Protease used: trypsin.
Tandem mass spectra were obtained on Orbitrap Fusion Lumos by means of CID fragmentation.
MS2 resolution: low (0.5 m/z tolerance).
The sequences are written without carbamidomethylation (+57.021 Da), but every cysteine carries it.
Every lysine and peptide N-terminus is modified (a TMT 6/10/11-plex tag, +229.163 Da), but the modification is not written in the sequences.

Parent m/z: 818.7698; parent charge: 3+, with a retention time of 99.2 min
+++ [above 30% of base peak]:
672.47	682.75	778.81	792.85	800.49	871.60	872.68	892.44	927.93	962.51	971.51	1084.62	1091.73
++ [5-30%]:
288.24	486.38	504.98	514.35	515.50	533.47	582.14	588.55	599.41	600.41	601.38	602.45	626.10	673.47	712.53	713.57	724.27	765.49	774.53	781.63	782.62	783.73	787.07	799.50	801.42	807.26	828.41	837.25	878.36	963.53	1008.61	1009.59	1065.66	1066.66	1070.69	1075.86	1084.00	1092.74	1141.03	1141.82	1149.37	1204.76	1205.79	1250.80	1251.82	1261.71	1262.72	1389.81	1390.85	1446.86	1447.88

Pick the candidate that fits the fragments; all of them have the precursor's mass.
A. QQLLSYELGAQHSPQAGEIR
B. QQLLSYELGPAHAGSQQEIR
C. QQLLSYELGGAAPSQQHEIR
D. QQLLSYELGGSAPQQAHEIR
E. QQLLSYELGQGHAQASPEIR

QQLLSYELGQGHAQASPEIR, option E. For the b and y ions, the match counts are 17 for A, 18 for B, 19 for C, 16 for D and 29 for E.

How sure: 0.99
Peak identities: 288.24 y2 | 486.38 b2 | 504.98 y9^2 | 514.35 y4 | 515.50 y4 13C | 533.47 y10^2 | 588.55 y11-18^2 | 599.41 b3 | 601.38 y5 | 602.45 y5 13C | 626.10 y12^2 | 672.47 y6 | 673.47 y6 13C | 682.75 y13^2 | 712.53 b4 | 713.57 b4 13C | 724.27 b11^2 | 781.63 b5-18 | 782.62 b5-17 or y7-18 | 783.73 b12-18^2 | 792.85 b12^2 | 799.50 b5 | 800.49 y7 | 801.42 y7 13C | 828.41 y15^2 or b13^2 | 871.60 y8 | 892.44 b14^2 | 927.93 b15^2 | 1008.61 y9 | 1009.59 y9 13C | 1065.66 y10 | 1084.00 b18^2 | 1091.73 b7 | 1092.74 b7 13C | 1141.03 b19^2 | 1204.76 b8 | 1250.80 y12 | 1251.82 y12 13C | 1261.71 b9 | 1389.81 b10 | 1446.86 b11